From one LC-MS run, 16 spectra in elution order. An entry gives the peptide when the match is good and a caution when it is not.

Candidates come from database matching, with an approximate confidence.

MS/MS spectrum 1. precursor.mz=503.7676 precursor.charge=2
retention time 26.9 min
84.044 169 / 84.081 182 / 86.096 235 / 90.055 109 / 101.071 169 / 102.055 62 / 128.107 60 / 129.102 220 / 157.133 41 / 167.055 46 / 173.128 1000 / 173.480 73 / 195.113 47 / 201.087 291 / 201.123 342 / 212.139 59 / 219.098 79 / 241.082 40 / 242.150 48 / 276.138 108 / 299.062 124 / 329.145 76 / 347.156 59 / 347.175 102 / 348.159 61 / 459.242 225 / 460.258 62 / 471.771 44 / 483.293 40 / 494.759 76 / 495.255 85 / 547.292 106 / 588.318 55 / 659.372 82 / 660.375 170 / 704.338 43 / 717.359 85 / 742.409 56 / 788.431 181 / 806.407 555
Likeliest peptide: TVM[Oxidation]KAIQEA
Confidence in the match: 99%
Protein match: Transcription factor SOX-6 (SOX6, P35712)
Ion assignments: 84.044 is imm. E-H2O, 84.081 is imm. K-NH3, 86.096 is imm. L/I, 90.055 is y1, 101.071 is imm. Q, 102.055 is imm. E, 173.128 is a2, 201.087 is y2-H2O, 201.123 is b2, 219.098 is y2, 242.150 is int. IQ, 276.138 is int. M[Oxidation]K, 329.145 is y3-H2O, 347.156 is y3, 347.175 is int. M[Oxidation]KA, 348.159 is b3, 459.242 is b8 2+, 460.258 is int. M[Oxidation]KAI, 483.293 is b5-CH4SO, 494.759 is precursor-H2O 2+, 495.255 is precursor-NH3 2+, 547.292 is b5, 659.372 is y6, 660.375 is b6, 742.409 is y7-CH4SO, 788.431 is b7, 806.407 is y7

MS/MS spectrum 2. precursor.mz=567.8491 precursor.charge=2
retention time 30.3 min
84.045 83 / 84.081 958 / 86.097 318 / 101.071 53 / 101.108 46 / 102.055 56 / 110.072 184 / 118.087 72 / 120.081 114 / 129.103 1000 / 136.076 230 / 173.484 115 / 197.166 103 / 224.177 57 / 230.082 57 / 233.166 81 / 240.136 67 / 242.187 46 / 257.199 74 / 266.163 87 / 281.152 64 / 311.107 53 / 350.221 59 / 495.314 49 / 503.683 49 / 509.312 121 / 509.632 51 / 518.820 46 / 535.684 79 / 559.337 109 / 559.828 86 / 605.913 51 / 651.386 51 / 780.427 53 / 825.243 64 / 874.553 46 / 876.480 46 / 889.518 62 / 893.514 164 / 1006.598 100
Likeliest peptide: KLLEKKNYV
Confidence in the match: 99%
Protein match: E3 ubiquitin-protein ligase TRIM33 (TRIM33, Q9UPN9)
Ion assignments: 84.045 is imm. E-H2O, 84.081 is imm. K-NH3, 86.097 is imm. L/I, 101.108 is a1, 102.055 is imm. E, 118.087 is y1, 136.076 is imm. Y, 224.177 is b2-H2O, 242.187 is b2, 281.152 is y2, 509.312 is b8 2+, 559.337 is precursor-NH3 2+, 651.386 is y5, 780.427 is y6, 876.480 is y7-NH3, 893.514 is y7, 1006.598 is y8

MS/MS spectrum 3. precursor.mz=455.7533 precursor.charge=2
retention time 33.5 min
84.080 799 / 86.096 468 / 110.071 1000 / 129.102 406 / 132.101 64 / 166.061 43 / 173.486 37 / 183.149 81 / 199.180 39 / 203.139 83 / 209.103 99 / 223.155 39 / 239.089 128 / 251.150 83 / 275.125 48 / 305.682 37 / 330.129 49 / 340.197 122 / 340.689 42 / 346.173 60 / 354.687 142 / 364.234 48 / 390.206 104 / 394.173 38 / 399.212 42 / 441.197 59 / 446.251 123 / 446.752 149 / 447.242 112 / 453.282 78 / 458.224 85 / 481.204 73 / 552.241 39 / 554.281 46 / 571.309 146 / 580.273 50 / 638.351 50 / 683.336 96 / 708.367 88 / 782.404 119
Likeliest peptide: KVDDIHAI
Confidence in the match: 99%
Protein match: Rac GTPase-activating protein 1 (RACGAP1, Q9H0H5)
Ion assignments: 84.080 is imm. K-NH3, 86.096 is imm. L/I, 110.071 is imm. H, 132.101 is y1, 203.139 is y2, 209.103 is int. HA, 223.155 is int. IH-CO, 251.150 is int. IH, 330.129 is int. VDD, 340.197 is y3, 346.173 is b6-NH3 2+, 354.687 is b6 2+, 390.206 is b7 2+, 441.197 is b4-NH3, 446.752 is precursor-H2O 2+, 447.242 is precursor-NH3 2+, 453.282 is y4, 458.224 is b4, 481.204 is int. DDIH, 554.281 is b5-NH3, 571.309 is b5, 683.336 is y6, 708.367 is b6, 782.404 is y7

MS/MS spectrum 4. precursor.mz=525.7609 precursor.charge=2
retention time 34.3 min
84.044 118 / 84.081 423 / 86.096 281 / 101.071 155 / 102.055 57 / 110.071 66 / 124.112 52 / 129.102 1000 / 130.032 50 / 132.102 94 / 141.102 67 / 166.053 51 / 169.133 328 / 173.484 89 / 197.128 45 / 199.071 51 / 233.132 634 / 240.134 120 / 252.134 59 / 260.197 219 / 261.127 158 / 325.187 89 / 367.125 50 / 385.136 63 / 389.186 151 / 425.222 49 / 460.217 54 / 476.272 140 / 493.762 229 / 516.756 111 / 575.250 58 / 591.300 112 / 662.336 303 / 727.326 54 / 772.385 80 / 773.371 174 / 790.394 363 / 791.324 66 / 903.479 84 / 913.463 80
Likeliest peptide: M[Oxidation]LQADSEKL
Confidence in the match: 99%
Ion assignments: 84.044 is imm. E-H2O, 84.081 is imm. K-NH3, 86.096 is imm. L/I, 101.071 is imm. Q, 102.055 is imm. E, 132.102 is y1, 197.128 is b2-CH4SO, 233.132 is a2, 260.197 is y2, 261.127 is b2, 325.187 is b3-CH4SO, 389.186 is b3, 476.272 is y4, 493.762 is precursor-CH4SO 2+, 516.756 is precursor-H2O 2+, 575.250 is b5, 591.300 is y5, 662.336 is y6, 727.326 is b7-CH4SO, 772.385 is y7-H2O, 773.371 is y7-NH3, 790.394 is y7, 791.324 is b7, 903.479 is y8

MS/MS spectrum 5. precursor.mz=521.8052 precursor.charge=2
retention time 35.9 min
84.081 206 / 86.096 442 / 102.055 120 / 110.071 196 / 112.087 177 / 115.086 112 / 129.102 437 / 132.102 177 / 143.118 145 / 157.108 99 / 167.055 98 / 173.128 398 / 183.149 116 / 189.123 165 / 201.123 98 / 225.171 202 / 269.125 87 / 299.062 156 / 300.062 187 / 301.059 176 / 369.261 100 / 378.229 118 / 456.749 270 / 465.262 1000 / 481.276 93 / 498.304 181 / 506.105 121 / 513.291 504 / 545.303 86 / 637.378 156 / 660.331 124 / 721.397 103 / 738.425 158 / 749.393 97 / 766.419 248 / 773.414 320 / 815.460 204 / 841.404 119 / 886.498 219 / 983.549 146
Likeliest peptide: RLVEREAGL
Confidence in the match: 99%
Protein match: AP-5 complex subunit zeta-1 (AP5Z1, O43299)
Ion assignments: 86.096 is imm. L/I, 102.055 is imm. E, 112.087 is imm. R-NH3, 132.102 is y1, 189.123 is y2, 369.261 is b3, 481.276 is b4-NH3, 498.304 is b4, 513.291 is precursor-NH3 2+, 545.303 is y5, 637.378 is b5-NH3, 766.419 is b6-NH3, 773.414 is y7, 886.498 is y8

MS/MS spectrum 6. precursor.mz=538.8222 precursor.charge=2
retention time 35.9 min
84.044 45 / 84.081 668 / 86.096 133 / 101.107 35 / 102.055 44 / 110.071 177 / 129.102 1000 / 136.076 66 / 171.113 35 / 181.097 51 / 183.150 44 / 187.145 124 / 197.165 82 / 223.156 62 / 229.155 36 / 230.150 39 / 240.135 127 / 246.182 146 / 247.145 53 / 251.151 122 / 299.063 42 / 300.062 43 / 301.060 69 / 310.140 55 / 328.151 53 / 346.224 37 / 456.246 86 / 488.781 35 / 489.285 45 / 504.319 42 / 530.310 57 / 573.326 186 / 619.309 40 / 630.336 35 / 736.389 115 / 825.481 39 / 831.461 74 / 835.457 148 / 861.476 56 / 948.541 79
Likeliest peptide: KIVYPTEKV
Confidence in the match: 99%
Protein match: LIM and SH3 domain protein 1 (LASP1, Q14847)
Ion assignments: 84.044 is imm. E-H2O, 84.081 is imm. K-NH3, 86.096 is imm. L/I, 101.107 is a1, 102.055 is imm. E, 136.076 is imm. Y, 229.155 is y2-NH3, 246.182 is y2, 310.140 is int. PTE-H2O, 328.151 is int. PTE, 456.246 is int. PTEK, 504.319 is b4, 530.310 is precursor-NH3 2+, 573.326 is y5, 736.389 is y6, 831.461 is b7, 835.457 is y7, 948.541 is y8

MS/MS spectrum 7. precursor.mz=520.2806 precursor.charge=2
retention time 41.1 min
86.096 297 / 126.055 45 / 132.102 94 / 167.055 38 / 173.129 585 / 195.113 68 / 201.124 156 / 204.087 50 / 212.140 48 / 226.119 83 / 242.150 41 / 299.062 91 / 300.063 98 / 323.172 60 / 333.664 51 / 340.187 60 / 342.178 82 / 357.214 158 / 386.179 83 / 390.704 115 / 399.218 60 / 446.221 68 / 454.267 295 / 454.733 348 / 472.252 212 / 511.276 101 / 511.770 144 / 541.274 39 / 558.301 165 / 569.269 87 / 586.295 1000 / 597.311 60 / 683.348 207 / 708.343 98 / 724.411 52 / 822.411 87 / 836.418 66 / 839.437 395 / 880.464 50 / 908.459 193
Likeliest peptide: SIDRNPPQL
Confidence in the match: 99%
Protein match: Signal transducer and activator of transcription 2 (STAT2, P52630)
Ion assignments: 86.096 is imm. L/I, 132.102 is y1, 173.129 is a2, 195.113 is int. PP, 201.124 is b2, 226.119 is int. PQ, 242.150 is y2-H2O, 323.172 is int. PPQ, 333.664 is b6-NH3 2+, 340.187 is y3-NH3, 342.178 is b6 2+, 357.214 is y3, 386.179 is int. DRN, 390.704 is b7 2+, 446.221 is b8-NH3 2+, 454.267 is y4, 454.733 is b8 2+, 472.252 is b4, 511.276 is precursor-H2O 2+, 511.770 is precursor-NH3 2+, 558.301 is a5, 569.269 is b5-NH3, 586.295 is b5, 683.348 is b6, 724.411 is y6, 822.411 is y7-NH3, 839.437 is y7, 880.464 is a8, 908.459 is b8

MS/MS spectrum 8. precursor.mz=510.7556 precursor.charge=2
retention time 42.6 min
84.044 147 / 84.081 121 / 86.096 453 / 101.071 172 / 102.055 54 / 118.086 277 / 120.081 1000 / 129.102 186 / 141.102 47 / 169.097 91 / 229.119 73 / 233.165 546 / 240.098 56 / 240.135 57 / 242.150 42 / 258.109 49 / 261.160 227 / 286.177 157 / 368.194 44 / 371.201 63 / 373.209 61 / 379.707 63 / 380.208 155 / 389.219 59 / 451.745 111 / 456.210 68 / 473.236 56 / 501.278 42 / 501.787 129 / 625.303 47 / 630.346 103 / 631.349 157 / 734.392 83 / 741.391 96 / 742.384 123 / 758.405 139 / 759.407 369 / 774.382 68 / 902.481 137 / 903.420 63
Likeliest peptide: KMSINAEEV
Confidence in the match: 75%
Could also be: AKGESLMGEV (10%)
The fragments do not clearly separate these candidates.
Ion assignments, taking the likeliest candidate: 84.044 is imm. E-H2O, 84.081 is imm. K-NH3, 86.096 is imm. L/I, 102.055 is imm. E, 118.086 is y1, 229.119 is y2-H2O, 774.382 is b7, 903.420 is b8
Apparently also in the isolation window: FLQEKSPAV (2+), giving 261.160 is b2, 286.177 is y3, 373.209 is y4, 389.219 is b3, 630.346 is y6, 758.405 is y7

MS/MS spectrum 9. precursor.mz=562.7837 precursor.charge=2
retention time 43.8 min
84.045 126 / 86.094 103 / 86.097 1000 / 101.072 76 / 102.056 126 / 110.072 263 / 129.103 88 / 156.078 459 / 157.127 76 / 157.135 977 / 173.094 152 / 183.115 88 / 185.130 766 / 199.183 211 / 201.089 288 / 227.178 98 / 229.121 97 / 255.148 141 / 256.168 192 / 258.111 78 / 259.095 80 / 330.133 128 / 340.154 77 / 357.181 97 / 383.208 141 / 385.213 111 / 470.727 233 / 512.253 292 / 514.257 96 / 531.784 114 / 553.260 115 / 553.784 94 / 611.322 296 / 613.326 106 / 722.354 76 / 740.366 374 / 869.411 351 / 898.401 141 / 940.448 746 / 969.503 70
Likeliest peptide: ALAEEVEQVH
Confidence in the match: 99%
Protein match: Apolipoprotein L2 (APOL2, Q9BQE5)
Ion assignments: 84.045 is imm. E-H2O, 86.097 is imm. L/I, 101.072 is imm. Q, 102.056 is imm. E, 110.072 is imm. H, 156.078 is y1, 157.135 is a2, 173.094 is int. AE-CO, 185.130 is b2, 201.089 is int. AE, 229.121 is int. EV, 255.148 is y2, 256.168 is b3, 258.111 is int. EQ, 259.095 is int. EE, 330.133 is int. AEE, 357.181 is int. VEQ, 383.208 is y3, 385.213 is b4, 470.727 is y8 2+, 512.253 is y4, 514.257 is b5, 553.784 is precursor-H2O 2+, 611.322 is y5, 613.326 is b6, 722.354 is y6-H2O, 740.366 is y6, 869.411 is y7, 940.448 is y8, 969.503 is b9

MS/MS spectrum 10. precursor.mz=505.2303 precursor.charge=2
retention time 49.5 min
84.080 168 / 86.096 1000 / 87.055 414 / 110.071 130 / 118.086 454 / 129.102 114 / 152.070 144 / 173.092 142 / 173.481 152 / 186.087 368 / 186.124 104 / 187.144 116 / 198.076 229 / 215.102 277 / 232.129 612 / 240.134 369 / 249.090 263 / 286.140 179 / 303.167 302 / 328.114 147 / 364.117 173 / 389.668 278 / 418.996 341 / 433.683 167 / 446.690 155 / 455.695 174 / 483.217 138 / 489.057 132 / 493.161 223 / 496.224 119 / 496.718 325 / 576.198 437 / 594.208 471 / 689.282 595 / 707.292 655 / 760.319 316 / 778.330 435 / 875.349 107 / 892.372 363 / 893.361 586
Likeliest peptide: M[Oxidation]TDETIANV
Confidence in the match: 99%
Protein match: Small COPII coat GTPase SAR1B (SAR1B, Q9Y6B6)
Ion assignments: 86.096 is imm. L/I, 87.055 is imm. N, 118.086 is y1, 186.087 is int. AN, 215.102 is y2-NH3, 232.129 is y2, 249.090 is b2, 286.140 is y3-NH3, 303.167 is y3, 364.117 is b3, 493.161 is b4, 496.224 is precursor-H2O 2+, 496.718 is precursor-NH3 2+, 576.198 is b5-H2O, 594.208 is b5, 689.282 is b6-H2O, 707.292 is b6, 760.319 is b7-H2O, 778.330 is b7, 875.349 is b8-NH3, 892.372 is b8

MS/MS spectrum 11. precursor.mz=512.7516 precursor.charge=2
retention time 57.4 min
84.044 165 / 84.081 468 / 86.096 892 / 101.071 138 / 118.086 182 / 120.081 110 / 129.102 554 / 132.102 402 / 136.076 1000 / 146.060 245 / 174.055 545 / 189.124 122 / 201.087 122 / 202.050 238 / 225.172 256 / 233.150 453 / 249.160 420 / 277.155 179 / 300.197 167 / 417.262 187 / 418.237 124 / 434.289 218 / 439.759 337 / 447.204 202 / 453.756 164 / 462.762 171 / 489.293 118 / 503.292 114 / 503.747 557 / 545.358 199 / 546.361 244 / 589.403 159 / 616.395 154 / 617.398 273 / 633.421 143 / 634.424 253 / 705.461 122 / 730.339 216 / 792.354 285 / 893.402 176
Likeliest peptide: YLDGSGAQTL
Confidence in the match: 90%
Ion assignments: 84.044 is imm. Q-NH3, 86.096 is imm. L/I, 101.071 is imm. Q, 132.102 is y1, 136.076 is imm. Y, 233.150 is y2, 249.160 is a2, 277.155 is b2, 503.747 is precursor-H2O 2+, 730.339 is y8-H2O, 792.354 is b8, 893.402 is b9

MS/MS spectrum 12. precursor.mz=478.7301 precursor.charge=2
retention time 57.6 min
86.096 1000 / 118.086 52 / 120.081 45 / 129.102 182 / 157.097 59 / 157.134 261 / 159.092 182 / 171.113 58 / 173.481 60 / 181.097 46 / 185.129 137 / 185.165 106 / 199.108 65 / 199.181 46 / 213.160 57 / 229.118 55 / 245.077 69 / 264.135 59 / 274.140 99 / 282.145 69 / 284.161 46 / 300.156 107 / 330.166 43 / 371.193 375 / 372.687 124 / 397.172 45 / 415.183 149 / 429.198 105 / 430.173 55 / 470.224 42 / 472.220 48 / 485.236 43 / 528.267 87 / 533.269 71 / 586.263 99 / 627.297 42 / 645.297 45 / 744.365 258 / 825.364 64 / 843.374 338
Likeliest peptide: GVWENPPSA
Confidence in the match: 95%
Protein match: Vasculin-like protein 1 (GPBP1L1, Q9HC44)
Ion assignments: 129.102 is a2, 157.097 is b2, 159.092 is imm. W, 264.135 is int. PPS-H2O, 274.140 is y3, 282.145 is int. PPS, 371.193 is y4, 430.173 is int. WEN, 472.220 is b4, 485.236 is y5, 586.263 is b5

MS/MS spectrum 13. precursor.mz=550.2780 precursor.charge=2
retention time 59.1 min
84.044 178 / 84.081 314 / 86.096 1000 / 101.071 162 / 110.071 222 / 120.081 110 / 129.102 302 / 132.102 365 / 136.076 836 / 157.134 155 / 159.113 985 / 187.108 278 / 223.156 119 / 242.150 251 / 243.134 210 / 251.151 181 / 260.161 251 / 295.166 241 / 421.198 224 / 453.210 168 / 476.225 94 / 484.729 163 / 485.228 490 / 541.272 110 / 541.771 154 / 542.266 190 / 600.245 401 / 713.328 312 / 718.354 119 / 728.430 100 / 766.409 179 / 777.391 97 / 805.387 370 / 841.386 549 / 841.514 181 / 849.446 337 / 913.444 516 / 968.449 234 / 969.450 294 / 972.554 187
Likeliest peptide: SVM[Oxidation]DRLSYL
Confidence in the match: 99%
Protein match: Dual E2 ubiquitin-conjugating enzyme/E3 ubiquitin-protein ligase BIRC6 (BIRC6, Q9NR09)
Ion assignments: 86.096 is imm. L/I, 132.102 is y1, 136.076 is imm. Y, 159.113 is a2, 187.108 is b2, 295.166 is y2, 484.729 is b8 2+, 541.272 is precursor-H2O 2+, 718.354 is b6, 766.409 is y6, 777.391 is a7, 805.387 is b7, 849.446 is y7-CH4SO, 913.444 is y7, 968.449 is b8
Apparently also in the isolation window: HLSDM[Oxidation]LQQL (2+), giving 251.151 is b2, 260.161 is y2, 453.210 is b4, 600.245 is b5, 713.328 is b6, 841.386 is b7, 969.450 is b8

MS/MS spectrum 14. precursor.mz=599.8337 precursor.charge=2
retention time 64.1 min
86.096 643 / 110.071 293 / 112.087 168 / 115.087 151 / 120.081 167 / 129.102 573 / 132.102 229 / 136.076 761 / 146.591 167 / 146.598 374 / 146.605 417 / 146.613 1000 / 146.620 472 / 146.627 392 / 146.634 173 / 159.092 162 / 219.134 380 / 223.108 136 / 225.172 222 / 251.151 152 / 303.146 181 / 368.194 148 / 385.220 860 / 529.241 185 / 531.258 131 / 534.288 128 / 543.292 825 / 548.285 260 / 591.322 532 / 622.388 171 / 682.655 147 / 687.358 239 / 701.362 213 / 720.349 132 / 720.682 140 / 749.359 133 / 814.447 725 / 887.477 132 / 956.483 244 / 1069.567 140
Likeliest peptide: RLDYRISYL
Confidence in the match: 90%
Protein match: Inositol 1,4,5-trisphosphate-gated calcium channel ITPR3 (ITPR3, Q14573)
Ion assignments: 86.096 is imm. L/I, 112.087 is imm. R-NH3, 132.102 is y1, 136.076 is imm. Y, 368.194 is b3-NH3, 385.220 is b3, 531.258 is b4-NH3, 534.288 is b8 2+, 548.285 is b4, 591.322 is precursor-NH3 2+, 687.358 is b5-NH3, 814.447 is y6, 887.477 is b7-NH3

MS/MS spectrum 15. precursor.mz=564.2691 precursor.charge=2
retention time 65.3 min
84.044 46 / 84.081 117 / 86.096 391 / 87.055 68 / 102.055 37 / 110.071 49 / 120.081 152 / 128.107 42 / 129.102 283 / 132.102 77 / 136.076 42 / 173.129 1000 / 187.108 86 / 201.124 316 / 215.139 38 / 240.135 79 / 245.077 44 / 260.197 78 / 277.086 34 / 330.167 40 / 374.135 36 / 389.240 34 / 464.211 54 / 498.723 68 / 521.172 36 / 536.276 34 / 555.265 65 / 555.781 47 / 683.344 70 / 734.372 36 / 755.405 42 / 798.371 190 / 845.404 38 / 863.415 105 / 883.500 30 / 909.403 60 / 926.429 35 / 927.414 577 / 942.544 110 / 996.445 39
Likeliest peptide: SLEDFM[Oxidation]EKL
Confidence in the match: 99%
Protein match: GDP-fucose protein O-fucosyltransferase 1 (POFUT1, Q9H488)
Ion assignments: 84.044 is imm. E-H2O, 84.081 is imm. K-NH3, 86.096 is imm. L/I, 102.055 is imm. E, 120.081 is imm. F, 132.102 is y1, 173.129 is a2, 201.124 is b2, 245.077 is int. ED, 260.197 is y2, 277.086 is int. M[Oxidation]E, 330.167 is b3, 389.240 is y3, 464.211 is y7 2+, 498.723 is b8 2+, 536.276 is y4, 555.265 is precursor-H2O 2+, 683.344 is y5, 734.372 is y6-CH4SO, 798.371 is y6, 863.415 is y7-CH4SO, 909.403 is y7-H2O, 927.414 is y7, 996.445 is b8

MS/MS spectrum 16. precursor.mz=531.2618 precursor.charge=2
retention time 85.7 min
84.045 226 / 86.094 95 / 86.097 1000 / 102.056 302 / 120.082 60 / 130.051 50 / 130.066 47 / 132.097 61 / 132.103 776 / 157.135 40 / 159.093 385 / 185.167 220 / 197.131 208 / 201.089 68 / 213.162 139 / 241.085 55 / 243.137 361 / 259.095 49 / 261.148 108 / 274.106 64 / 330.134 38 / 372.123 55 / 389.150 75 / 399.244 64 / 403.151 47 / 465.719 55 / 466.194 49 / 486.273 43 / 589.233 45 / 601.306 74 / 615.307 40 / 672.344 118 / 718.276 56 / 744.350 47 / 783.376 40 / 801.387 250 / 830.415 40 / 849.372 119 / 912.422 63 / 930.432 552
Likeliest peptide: VLWSDAEEI
Confidence in the match: 99%
Protein match: Ribosome biogenesis protein WDR12 (WDR12, Q9GZL7)
Ion assignments: 84.045 is imm. E-H2O, 86.097 is imm. L/I, 102.056 is imm. E, 132.103 is y1, 159.093 is imm. W, 185.167 is a2, 201.089 is int. AE, 213.162 is b2, 241.085 is int. EE-H2O, 243.137 is y2-H2O, 259.095 is int. EE, 261.148 is y2, 274.106 is int. SDA, 330.134 is int. AEE, 389.150 is int. WSD, 399.244 is b3, 403.151 is int. SDAE, 486.273 is b4, 601.306 is b5, 672.344 is b6, 783.376 is b7-H2O, 801.387 is b7, 849.372 is y7, 912.422 is b8-H2O, 930.432 is b8

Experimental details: The sample was prepared from Homo sapiens. Experimental condition: run type: fraction series; strain: SK-N-MC expressing HLA-A*02:01; material: cells; health: Ewing sarcoma; treatment: interferon gamma; dose: 100 IU/mL; time: 24 h; extract: HLA class I peptides (bb7.2 immunoprecipitation); fraction: 4. Protease: none. Mass spectrometer Orbitrap Fusion, fragmentation HCD.